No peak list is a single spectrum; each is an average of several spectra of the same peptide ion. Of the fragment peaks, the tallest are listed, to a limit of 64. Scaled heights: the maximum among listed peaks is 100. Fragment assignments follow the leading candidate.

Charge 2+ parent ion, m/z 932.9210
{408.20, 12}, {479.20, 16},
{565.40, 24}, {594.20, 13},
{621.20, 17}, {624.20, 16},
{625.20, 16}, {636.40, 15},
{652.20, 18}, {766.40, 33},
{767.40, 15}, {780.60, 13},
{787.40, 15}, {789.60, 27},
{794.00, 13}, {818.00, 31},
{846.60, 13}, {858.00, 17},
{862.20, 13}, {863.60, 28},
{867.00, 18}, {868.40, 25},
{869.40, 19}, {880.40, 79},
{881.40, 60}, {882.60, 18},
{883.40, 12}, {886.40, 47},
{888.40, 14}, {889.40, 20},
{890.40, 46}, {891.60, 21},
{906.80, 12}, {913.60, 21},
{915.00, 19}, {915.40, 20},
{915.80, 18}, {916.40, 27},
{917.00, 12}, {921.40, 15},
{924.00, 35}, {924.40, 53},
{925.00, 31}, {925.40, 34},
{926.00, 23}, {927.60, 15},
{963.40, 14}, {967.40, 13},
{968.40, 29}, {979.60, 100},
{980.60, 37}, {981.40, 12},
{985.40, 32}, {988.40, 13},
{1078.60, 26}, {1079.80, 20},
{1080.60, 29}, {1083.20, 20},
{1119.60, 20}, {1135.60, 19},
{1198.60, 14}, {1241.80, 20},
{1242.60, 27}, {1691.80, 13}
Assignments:
* 565.40 = y4
* 766.40 = y6 +NS
* 880.40 = y7 +N
* 979.60 = y8 +V
* 1078.60 = y9 +V
* 1241.80 = y10 +Y
* 408.20 = b3 +YED
* 624.20 = b5 +TD
* 787.40 = b6 +Y
* 886.40 = b7 +V
* 985.40 = b8 +V
* 868.40 = b7-H2O
* 967.40 = b8-H2O
* 924.40 = precursor-H2O++
* 767.40 = y6 M+1
* 980.60 = y8 M+1
Assignment: YEDTDYVVNNSYLNR, almost certain, 99%
Modified residues: none | Formula: C81H117N21O30 | Backbone bonds with an ion: 7 of 14 | Stretches of unproven order: Y1-D3, T4-D5, N10-S11, Y12-R15

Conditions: Derived from Danio rerio. Fragmentation | CID. Fragment m/z values are accurate only to about 0.5.